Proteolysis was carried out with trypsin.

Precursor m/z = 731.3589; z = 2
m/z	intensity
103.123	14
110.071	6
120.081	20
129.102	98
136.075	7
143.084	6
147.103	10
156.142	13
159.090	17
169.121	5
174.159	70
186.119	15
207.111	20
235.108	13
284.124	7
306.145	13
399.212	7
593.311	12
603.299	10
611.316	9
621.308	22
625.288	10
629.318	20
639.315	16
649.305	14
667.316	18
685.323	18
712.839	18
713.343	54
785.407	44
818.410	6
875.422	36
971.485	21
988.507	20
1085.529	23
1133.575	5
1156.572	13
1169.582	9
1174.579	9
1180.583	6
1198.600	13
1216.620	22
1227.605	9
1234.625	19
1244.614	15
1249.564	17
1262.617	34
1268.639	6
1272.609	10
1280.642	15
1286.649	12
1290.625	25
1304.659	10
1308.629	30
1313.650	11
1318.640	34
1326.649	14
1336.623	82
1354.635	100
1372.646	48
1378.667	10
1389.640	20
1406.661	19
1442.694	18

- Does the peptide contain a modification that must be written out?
  None.

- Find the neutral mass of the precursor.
  1460.703 Da, i.e. (m/z − 1.00728) × 2.

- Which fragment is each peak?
  y3 +SHR 399.212
y5 +MV 629.318
y7 +GV 785.407
y8 +W 971.485
y9 +N 1085.529
y10 +A 1156.572
y11 +A 1227.605
b2 +SF 235.108
b3 +A 306.145
a2 207.111
imm(H) 110.071
imm(F) 120.081
imm(W) 159.090

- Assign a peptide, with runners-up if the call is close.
  SFAANWGVMVSHR - 0.99